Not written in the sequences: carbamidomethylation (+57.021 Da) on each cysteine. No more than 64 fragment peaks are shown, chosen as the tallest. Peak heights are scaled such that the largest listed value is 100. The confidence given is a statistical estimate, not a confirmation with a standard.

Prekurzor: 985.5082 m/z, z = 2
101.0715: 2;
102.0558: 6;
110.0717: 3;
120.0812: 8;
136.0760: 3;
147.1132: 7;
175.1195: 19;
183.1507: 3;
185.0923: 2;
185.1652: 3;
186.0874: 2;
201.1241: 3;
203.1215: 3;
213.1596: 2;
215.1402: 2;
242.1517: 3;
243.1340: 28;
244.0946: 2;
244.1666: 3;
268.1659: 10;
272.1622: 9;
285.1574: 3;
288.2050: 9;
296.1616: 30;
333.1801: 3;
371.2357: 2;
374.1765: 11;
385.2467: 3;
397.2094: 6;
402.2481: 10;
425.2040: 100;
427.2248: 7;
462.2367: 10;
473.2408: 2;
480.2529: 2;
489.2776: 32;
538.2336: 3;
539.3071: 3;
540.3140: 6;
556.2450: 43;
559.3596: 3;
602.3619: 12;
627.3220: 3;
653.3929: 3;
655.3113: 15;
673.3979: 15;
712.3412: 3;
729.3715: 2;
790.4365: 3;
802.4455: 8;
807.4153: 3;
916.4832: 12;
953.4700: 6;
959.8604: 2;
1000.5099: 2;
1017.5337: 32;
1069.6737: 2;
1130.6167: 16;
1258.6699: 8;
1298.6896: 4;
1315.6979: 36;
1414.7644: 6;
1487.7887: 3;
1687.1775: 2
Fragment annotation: 175.1195 is y1 +R, 288.2050 is y2 +I, 402.2481 is y3 +N, 489.2776 is y4 +S, 602.3619 is y5 +L, 673.3979 is y6 +A, 802.4455 is y7 +E, 916.4832 is y8 +N, 1017.5337 is y9 +T, 1130.6167 is y10 +I, 1258.6699 is y11 +Q, 1315.6979 is y12 +G, 1414.7644 is y13 +V, 296.1616 is b3 +[-17.0265]-QAL, 425.2040 is b4 +E, 556.2450 is b5 +M, 655.3113 is b6 +V, 712.3412 is b7 +G, 953.4700 is b9 +QI, 1000.5099 is y9-NH3, 1298.6896 is y12-NH3, 538.2336 is b5-H2O, 268.1659 is a3, 397.2094 is a4, 627.3220 is a6, 186.0874 is GQ internal, 201.1241 is LS internal, 215.1402 is IT internal, 242.1517 is QI internal, 243.1340 is LE internal, 244.0946 is NE internal, 272.1622 is ALS internal, 285.1574 is VGQ internal, 374.1765 is LEM internal, 473.2408 is LEMV internal, 101.0715 is imm Q, 102.0558 is imm E
Match: [-17.0265]-QALEMVGQITNEALSNIR
Confidence: secure, 99%
Modifications: cyclisation to pyroglutamate on the N-terminus; Chemical formula: C83H140N24O29S; Precursor mass error: +4.0 ppm; From protein: Bile salt export pump (ABCB11, O95342); Location: 931-948; Taxon: Homo sapiens; Measured neutral mass: 1969.002 Da

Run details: Species sampled: Homo sapiens. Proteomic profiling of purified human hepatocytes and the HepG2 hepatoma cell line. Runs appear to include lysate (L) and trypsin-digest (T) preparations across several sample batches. Conditions of this sample: method: Q Exactive, LC-MS/MS. For digestion, trypsin was used. Method used for fragmentation: HCD.